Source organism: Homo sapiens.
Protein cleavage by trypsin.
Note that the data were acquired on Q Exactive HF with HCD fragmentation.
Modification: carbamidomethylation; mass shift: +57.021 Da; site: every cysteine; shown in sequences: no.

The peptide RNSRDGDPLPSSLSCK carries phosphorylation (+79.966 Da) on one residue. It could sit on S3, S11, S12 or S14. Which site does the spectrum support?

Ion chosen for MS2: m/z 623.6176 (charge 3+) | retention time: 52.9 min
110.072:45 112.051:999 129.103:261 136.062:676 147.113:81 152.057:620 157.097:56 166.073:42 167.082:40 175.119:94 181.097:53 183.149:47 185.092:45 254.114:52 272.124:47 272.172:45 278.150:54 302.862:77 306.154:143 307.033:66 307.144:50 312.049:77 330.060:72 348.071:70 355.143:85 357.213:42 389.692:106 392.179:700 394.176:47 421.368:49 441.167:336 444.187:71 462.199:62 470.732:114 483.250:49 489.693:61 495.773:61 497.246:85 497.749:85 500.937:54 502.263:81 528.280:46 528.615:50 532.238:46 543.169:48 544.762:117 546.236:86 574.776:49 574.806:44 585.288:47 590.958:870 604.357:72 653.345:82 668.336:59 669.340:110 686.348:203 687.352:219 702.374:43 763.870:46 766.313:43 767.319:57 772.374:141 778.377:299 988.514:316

b_7^2+ at 441.167, y_7 at 778.377 and y_9 at 988.514 can be matched with the modification on S3, but not with it on S11. The signal assigned to b_7^2+ at 441.167, y_7 at 778.377 and y_9 at 988.514 is compatible with S3 and not with S12. Localization to S3 is in line with b_7^2+ at 441.167, y_7 at 778.377 and y_9 at 988.514; localization to S14 is not. Localized to S3: RNS(ph)RDGDPLPSSLSCK.

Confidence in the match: 0.99
Interpreted peaks:
y_1-H2O: 129.103
y_1: 147.113
int(PSS-H2O): 254.114
int(PSS): 272.124
b_5-H3PO4^2+: 306.154
y_2: 307.144
b_5^2+: 355.143
y_7^2+: 389.692
b_7-H3PO4^2+: 392.179
y_3: 394.176
b_7^2+: 441.167
int(RDGD): 444.187
b_8^2+: 489.693
b_9-H3PO4^2+: 497.246
b_9-H3PO4^2+ iso1: 497.749
b_9^2+: 546.236
parent-H3PO4^3+: 590.958
y_7: 778.377
y_9: 988.514